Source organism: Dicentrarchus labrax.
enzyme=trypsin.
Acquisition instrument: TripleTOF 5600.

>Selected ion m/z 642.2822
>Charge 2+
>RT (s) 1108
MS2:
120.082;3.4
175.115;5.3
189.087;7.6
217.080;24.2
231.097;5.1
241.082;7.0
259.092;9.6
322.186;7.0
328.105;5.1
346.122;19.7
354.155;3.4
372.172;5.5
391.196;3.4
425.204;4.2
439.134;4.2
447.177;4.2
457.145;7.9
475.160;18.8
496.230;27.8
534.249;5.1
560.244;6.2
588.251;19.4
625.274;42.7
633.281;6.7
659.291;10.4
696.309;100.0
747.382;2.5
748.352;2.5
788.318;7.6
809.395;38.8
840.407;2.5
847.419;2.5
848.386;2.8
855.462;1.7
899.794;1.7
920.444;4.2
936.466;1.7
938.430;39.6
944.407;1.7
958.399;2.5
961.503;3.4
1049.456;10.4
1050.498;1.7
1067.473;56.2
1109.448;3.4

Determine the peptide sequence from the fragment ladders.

Taking the precursor at m/z 642.2822 with its charge of 2+, we get a neutral mass of 1282.550 Da.

Starting from water plus a proton (19.018), the y series reads from the C-terminus:
y1 175.115: +156.097 = R
y2 322.186: +147.071 = F
y3 496.230: +174.044 = C(+71.04)
y4 625.274: +129.044 = E
y5 696.309: +71.035 = A
y6 809.395: +113.086 = L/I
y7 938.430: +129.035 = E
y8 1067.473: +129.043 = E
Interval from the last y ion to the full peptide (MH+): 216.08 = a gap that fits D + T, or E + S (order open)

b ladder, read from the N-terminal end, beginning with a proton (1.007):
b2 217.080: +216.073 = a gap that fits D + T, or E + S (order open)
b3 346.122: +129.042 = E
b4 475.160: +129.038 = E
b5 588.251: +113.091 = L/I
b6 659.291: +71.040 = A
b7 788.318: +129.027 = E
b9 1109.448: +321.130 = a gap that fits C(+71.04) + F (order open)
Beyond the last b ion, up to the whole peptide (MH+, less water): 156.10 = R

Combined: [216.073]EELAEC[+71.0371]FR. These steps give only the mass of each gap. Read L as L or I.

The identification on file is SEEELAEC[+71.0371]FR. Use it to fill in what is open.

- SE: calculated 216.075, observed 216.073
Total: 1282.550 Da calculated, 1282.550 Da from the precursor.

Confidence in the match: confident, 99%
Peaks accounted for: 120.082 (F immonium); 175.115 (y1+); 189.087 (a2+); 217.080 (b2+); 231.097 (EE-CO internal); 241.082 (EE-H2O internal); 259.092 (EE internal); 322.186 (y2+); 346.122 (b3+); 372.172 (EEL internal); 457.145 (b4-H2O+); 475.160 (b4+); 496.230 (y3+); 534.249 (y8++); 588.251 (b5+); 625.274 (y4+); 633.281 (prec-H2O++); 659.291 (b6+); 696.309 (y5+); 788.318 (b7+); 809.395 (y6+); 920.444 (y7-H2O+); 938.430 (y7+); 1049.456 (y8-H2O+); 1067.473 (y8+); 1109.448 (b9+)